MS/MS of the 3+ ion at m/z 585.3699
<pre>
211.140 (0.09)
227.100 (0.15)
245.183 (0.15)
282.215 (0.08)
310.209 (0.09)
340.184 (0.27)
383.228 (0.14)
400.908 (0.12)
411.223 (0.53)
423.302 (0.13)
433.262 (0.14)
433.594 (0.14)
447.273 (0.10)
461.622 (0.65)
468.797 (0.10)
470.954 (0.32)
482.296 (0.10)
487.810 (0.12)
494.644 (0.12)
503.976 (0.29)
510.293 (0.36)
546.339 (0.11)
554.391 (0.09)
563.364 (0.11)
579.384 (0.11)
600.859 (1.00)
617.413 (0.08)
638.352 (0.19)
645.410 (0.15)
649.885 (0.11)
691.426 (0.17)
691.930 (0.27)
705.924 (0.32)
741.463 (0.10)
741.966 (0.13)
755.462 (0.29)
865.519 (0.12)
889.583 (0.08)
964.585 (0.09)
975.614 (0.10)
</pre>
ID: PELAVQKVVVHPLVLL 99%
Formula: C84H144N20O20
Monoisotopic mass: 1753.0866 Da
Error: +0.7 ppm
Cleavages seen: 10 of 15
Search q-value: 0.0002
Protein match: 26S proteasome non-ATPase regulatory subunit 7 (Psmd7, P26516)
Position in protein: 2-17
Taxon: Mus musculus
Neutral mass: 1753.088 Da
Marked peaks:
600.859	b11++
411.223	b4+
510.293	b5+
705.924	b13++
755.462	b14++
340.184	b3+
638.352	b6+
245.183	y2+
227.100	b2+
383.228	a4+
433.262	b8++
865.519	b8+
447.273	int VHPL
482.296	a5+
554.391	y5+
964.585	b9+
889.583	y8+

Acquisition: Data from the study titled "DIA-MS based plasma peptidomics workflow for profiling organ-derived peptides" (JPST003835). Sample organism: Mus musculus. The sample: material: cerebellum; extract: endogenous peptide extract. These peptides were analyzed without prior protease digestion. The instrument in this experiment was timsTOF HT.